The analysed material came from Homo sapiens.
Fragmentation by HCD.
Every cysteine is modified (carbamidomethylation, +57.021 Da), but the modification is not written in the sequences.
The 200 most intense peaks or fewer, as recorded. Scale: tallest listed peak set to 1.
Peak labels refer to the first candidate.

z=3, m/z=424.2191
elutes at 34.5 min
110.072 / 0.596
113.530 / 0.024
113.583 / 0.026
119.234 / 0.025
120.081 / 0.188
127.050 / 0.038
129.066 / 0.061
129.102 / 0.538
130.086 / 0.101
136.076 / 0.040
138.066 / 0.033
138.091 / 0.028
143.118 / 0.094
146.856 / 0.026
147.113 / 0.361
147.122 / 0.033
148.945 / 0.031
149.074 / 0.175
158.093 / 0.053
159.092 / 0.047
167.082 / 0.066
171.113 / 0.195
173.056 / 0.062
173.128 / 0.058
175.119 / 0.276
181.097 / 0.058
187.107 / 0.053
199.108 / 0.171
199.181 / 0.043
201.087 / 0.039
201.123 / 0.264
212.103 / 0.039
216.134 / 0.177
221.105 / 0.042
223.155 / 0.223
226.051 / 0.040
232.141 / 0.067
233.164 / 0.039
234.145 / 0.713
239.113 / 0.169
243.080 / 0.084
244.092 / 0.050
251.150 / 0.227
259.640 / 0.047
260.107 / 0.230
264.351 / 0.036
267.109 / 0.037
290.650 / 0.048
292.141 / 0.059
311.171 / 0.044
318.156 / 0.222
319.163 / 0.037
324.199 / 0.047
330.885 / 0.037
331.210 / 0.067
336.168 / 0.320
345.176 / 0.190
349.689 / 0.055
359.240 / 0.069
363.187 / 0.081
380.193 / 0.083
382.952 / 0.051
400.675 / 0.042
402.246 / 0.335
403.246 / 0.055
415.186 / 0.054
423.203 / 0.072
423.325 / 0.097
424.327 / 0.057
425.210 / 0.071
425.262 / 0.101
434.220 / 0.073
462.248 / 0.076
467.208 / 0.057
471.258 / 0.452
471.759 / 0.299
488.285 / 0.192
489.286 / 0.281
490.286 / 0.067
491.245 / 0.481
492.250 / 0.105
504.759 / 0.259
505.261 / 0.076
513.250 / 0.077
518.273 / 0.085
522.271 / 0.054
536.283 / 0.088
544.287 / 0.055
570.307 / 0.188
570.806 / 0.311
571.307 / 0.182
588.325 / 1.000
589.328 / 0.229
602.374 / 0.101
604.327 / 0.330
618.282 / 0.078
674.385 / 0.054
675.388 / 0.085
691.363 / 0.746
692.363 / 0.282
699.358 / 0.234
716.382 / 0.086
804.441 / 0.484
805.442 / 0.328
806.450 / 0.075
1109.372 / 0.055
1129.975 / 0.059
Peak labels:
* 110.072 = imm. H
* 129.102 = y1-H2O
* 130.086 = y1-NH3
* 147.113 = y1
* 216.134 = y2-H2O
* 234.145 = y2
* 290.650 = b5 2+
* 318.156 = PTH-H2O internal
* 319.163 = PTH-H2O internal iso1
* 336.168 = PTH internal
* 345.176 = y3-H2O
* 363.187 = y3
* 434.220 = y4
* 462.248 = y9-H2O 2+
* 467.208 = b4
* 471.258 = y9 2+
* 471.759 = y9 2+ iso1
* 491.245 = y5
* 492.250 = y5 iso1
* 536.283 = PTHLS internal
* 570.307 = y11 2+
* 604.327 = y6
* 691.363 = y7
* 692.363 = y7 iso1
* 804.441 = y8
* 805.442 = y8 iso1
* 806.450 = y8 iso2
Leading candidate: MPTHLSLGAESK
Conf.: confident
Mods: none | Calculated mass: 1269.6387 Da | Neutral mass: 1269.635 Da